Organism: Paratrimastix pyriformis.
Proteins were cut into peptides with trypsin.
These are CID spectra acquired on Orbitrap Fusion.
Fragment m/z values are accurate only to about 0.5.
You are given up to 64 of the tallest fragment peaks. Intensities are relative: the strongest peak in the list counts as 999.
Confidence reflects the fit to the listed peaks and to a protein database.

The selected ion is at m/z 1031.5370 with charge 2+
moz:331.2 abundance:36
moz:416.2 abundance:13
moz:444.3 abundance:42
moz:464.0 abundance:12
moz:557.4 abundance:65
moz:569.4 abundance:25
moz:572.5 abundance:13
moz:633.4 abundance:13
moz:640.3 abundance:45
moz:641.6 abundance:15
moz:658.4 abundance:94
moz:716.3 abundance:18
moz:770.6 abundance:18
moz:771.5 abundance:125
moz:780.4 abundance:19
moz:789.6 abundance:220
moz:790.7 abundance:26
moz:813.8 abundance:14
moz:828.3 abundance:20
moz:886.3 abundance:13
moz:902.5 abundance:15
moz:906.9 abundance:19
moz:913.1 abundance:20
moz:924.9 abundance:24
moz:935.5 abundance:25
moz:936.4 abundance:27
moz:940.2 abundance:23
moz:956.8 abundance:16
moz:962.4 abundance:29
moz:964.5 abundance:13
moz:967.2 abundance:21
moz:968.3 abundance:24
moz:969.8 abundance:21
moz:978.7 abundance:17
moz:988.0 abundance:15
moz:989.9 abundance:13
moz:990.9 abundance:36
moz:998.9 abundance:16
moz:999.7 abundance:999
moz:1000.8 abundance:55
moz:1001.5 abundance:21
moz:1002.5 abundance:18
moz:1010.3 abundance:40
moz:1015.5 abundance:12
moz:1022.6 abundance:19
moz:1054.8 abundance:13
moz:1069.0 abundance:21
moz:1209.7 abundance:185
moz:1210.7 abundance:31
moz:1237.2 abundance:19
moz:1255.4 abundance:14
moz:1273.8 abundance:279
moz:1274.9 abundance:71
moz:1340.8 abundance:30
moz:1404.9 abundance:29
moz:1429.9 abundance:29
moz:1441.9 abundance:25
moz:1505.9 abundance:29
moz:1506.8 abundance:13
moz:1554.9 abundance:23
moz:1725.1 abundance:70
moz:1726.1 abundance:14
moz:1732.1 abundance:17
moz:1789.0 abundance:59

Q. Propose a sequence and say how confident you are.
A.
1. (+229.16)-TIITMPPGQNFPM(+15.99)DVR - very strong

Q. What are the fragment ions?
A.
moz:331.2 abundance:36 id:b1
moz:416.2 abundance:13 id:?
moz:444.3 abundance:42 id:b2
moz:464.0 abundance:12 id:?
moz:557.4 abundance:65 id:b3
moz:569.4 abundance:25 id:?
moz:572.5 abundance:13 id:?
moz:633.4 abundance:13 id:y5
moz:640.3 abundance:45 id:?
moz:641.6 abundance:15 id:?
moz:658.4 abundance:94 id:b4
moz:716.3 abundance:18 id:?
moz:770.6 abundance:18 id:?
moz:771.5 abundance:125 id:b5-H2O
moz:780.4 abundance:19 id:?
moz:789.6 abundance:220 id:b5
moz:790.7 abundance:26 id:b5+i
moz:813.8 abundance:14 id:?
moz:828.3 abundance:20 id:?
moz:886.3 abundance:13 id:?
moz:902.5 abundance:15 id:?
moz:906.9 abundance:19 id:?
moz:913.1 abundance:20 id:?
moz:924.9 abundance:24 id:?
moz:935.5 abundance:25 id:?
moz:936.4 abundance:27 id:?
moz:940.2 abundance:23 id:?
moz:956.8 abundance:16 id:?
moz:962.4 abundance:29 id:?
moz:964.5 abundance:13 id:?
moz:967.2 abundance:21 id:?
moz:968.3 abundance:24 id:?
moz:969.8 abundance:21 id:?
moz:978.7 abundance:17 id:?
moz:988.0 abundance:15 id:?
moz:989.9 abundance:13 id:?
moz:990.9 abundance:36 id:?
moz:998.9 abundance:16 id:?
moz:999.7 abundance:999 id:?
moz:1000.8 abundance:55 id:?
moz:1001.5 abundance:21 id:?
moz:1002.5 abundance:18 id:?
moz:1010.3 abundance:40 id:?
moz:1015.5 abundance:12 id:?
moz:1022.6 abundance:19 id:?
moz:1054.8 abundance:13 id:?
moz:1069.0 abundance:21 id:?
moz:1209.7 abundance:185 id:?
moz:1210.7 abundance:31 id:?
moz:1237.2 abundance:19 id:?
moz:1255.4 abundance:14 id:?
moz:1273.8 abundance:279 id:y11
moz:1274.9 abundance:71 id:y11+i
moz:1340.8 abundance:30 id:?
moz:1404.9 abundance:29 id:?
moz:1429.9 abundance:29 id:b11
moz:1441.9 abundance:25 id:?
moz:1505.9 abundance:29 id:y13
moz:1506.8 abundance:13 id:y13+i
moz:1554.9 abundance:23 id:?
moz:1725.1 abundance:70 id:?
moz:1726.1 abundance:14 id:?
moz:1732.1 abundance:17 id:?
moz:1789.0 abundance:59 id:b14